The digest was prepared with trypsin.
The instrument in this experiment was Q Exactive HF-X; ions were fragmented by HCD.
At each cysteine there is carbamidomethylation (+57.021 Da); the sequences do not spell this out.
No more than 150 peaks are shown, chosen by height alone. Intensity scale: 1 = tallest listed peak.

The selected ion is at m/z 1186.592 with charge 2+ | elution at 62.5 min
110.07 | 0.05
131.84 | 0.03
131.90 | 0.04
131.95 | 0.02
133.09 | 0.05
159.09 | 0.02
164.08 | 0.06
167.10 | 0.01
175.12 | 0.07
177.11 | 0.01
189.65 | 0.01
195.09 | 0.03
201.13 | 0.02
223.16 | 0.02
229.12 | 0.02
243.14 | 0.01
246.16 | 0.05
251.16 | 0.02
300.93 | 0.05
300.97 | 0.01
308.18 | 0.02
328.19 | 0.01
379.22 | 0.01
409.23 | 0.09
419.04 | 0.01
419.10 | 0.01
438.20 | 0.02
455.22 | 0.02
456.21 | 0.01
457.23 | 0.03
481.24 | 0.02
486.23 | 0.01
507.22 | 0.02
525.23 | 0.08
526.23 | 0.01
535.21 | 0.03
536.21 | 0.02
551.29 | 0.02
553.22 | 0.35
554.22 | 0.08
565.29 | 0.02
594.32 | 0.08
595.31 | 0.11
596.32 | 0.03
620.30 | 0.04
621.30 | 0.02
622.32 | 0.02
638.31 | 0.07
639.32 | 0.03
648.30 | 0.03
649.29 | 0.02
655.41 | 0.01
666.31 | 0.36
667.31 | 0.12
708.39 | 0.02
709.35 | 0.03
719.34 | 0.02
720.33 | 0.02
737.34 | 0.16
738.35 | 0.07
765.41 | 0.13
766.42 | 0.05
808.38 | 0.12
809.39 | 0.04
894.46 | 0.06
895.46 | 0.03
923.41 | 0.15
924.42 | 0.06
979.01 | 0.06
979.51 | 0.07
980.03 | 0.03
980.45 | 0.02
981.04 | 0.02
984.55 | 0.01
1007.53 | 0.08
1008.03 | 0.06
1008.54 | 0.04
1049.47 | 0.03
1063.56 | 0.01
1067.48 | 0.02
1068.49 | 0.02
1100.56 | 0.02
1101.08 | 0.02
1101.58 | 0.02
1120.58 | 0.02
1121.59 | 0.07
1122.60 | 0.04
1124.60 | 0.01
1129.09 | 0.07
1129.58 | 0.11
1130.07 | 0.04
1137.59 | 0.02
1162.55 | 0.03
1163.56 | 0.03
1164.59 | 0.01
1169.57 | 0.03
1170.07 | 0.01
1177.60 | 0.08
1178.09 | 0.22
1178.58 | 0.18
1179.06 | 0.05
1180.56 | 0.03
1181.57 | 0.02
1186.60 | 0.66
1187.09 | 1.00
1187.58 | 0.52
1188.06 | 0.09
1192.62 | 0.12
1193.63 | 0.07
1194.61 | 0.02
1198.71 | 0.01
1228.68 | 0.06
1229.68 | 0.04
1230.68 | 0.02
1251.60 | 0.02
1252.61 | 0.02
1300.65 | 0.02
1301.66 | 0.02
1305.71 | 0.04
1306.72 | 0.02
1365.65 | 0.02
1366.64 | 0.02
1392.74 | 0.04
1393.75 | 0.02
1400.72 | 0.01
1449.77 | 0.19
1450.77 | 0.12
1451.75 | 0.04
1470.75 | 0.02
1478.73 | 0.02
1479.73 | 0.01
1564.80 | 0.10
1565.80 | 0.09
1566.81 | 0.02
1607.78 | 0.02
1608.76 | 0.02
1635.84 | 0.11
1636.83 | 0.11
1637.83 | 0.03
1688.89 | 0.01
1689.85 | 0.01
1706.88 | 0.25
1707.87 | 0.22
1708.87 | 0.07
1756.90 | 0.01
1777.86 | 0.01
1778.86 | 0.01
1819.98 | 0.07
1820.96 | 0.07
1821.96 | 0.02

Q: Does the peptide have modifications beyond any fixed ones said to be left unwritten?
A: Yes, the peptide bears deamidation on N1.

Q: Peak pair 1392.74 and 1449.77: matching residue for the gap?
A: The observed gap, 57.03, agrees with the residue mass of glycine (G), 57.02.

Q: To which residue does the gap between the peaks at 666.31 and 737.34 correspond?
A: The observed gap, 71.03, agrees with the residue mass of alanine (A), 71.04.

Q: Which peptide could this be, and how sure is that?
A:
#1 N(deam)GWGHIAADGSIANLEGLWYAR, very high

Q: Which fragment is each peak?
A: 110.07 = H immonium, 159.09 = W immonium, 167.10 = int. GH-CO, 175.12 = y1, 195.09 = int. GH, 201.13 = int. SI, 223.16 = int. HI-CO, 243.14 = int. LE, 246.16 = y2, 251.16 = int. HI, 308.18 = int. GHI, 379.22 = int. GHIA, 409.23 = y3, 525.23 = b11-H2O++, 535.21 = b5-H2O, 536.21 = b5-H2O 13C, 553.22 = b5, 554.22 = b5 13C, 595.31 = y4, 596.32 = y4 13C, 638.31 = a6, 639.32 = a6 13C, 648.30 = b6-H2O, 649.29 = b6-H2O 13C, 666.31 = b6, 667.31 = b6 13C, 708.39 = y5, 709.35 = a7, 719.34 = b7-H2O, 737.34 = b7, 738.35 = b7 13C, 765.41 = y6, 766.42 = y6 13C, 808.38 = b8, 809.39 = b8 13C, 894.46 = y7, 895.46 = y7 13C, 923.41 = b9, 924.42 = b9 13C, 979.01 = y18++, 979.51 = y18++ 13C, 980.45 = b10, 1007.53 = y8, 1008.54 = y8 13C, 1049.47 = b11-H2O, 1067.48 = b11, 1068.49 = b11 13C, 1100.56 = y20++, 1120.58 = y21-NH3++, 1121.59 = y9, 1122.60 = y9 13C, 1129.09 = y21++, 1162.55 = b12-H2O, 1163.56 = b12-H2O 13C, 1177.60 = precursor-H2O++, 1178.09 = precursor-NH3++, 1180.56 = b12, 1181.57 = b12 13C, 1192.62 = y10, 1193.63 = y10 13C, 1251.60 = b13, 1252.61 = b13 13C, 1305.71 = y11, 1306.72 = y11 13C, 1365.65 = b14, 1366.64 = b14 13C, 1392.74 = y12, 1393.75 = y12 13C, 1449.77 = y13, 1450.77 = y13 13C, 1478.73 = b15, 1479.73 = b15 13C, 1564.80 = y14, 1565.80 = y14 13C, 1566.81 = y14 13C2, 1607.78 = b16, 1635.84 = y15, 1636.83 = y15 13C, 1637.83 = y15 13C2, 1688.89 = y16-H2O, 1689.85 = y16-NH3, 1706.88 = y16, 1707.87 = y16 13C, 1708.87 = y16 13C2, 1777.86 = b18, 1778.86 = b18 13C, 1819.98 = y17

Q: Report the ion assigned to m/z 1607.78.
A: At m/z 1607.78: b16, corresponding to the first 16 residues (NGWGHIAADGSIANLE), charge 1+.

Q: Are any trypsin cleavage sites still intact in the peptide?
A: No site was missed.

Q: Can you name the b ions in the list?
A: b5, b6, b7, b8, b9, b10, b11, b12, b13, b14, b15, b16 and b18.

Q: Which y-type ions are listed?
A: y1, y2, y3, y4, y5, y6, y7, y8, y9, y10, y11, y12, y13, y14, y15, y16, y17, y18, y20 and y21.